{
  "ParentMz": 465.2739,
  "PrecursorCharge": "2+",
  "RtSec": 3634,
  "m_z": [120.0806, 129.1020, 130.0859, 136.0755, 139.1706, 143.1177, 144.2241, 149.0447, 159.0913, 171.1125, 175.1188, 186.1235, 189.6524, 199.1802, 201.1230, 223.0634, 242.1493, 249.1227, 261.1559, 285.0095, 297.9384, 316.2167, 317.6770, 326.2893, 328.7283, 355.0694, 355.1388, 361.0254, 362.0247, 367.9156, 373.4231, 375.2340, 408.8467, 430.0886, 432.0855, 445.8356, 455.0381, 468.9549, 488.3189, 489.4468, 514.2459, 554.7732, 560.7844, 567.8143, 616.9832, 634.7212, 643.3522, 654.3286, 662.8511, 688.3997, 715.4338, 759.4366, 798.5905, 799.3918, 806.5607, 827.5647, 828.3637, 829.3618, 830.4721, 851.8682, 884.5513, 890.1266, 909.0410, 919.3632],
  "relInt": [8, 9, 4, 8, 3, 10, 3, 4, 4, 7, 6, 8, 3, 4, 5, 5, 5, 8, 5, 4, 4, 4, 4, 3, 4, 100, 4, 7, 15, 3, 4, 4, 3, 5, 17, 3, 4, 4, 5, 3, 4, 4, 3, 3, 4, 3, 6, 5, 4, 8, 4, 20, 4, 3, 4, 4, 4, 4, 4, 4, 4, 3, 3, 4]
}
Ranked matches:
- VAAAELLSR, probability 0.99
PTMs: none
Share of listed intensity explained: 16%
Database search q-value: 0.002
From protein: Uncharacterized protein (CHLRE_01g012350v5, A0A2K3E5I9)
Position in protein: 1208-1216
Matched peaks:
759.4366  y7
143.1177  a2
688.3997  y6
171.1125  b2
175.1188  y1
242.1493  b3
488.3189  y4
830.4721  y8
375.2340  y3

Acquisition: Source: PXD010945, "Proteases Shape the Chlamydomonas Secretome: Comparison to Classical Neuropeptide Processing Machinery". Species: Chlamydomonas reinhardtii. Sample conditions: material: soluble secretome of mating gametes; extract: SDS-PAGE gel slice, tryptic digest. Enzymatic digestion was performed using trypsin. The instrument was Orbitrap Fusion.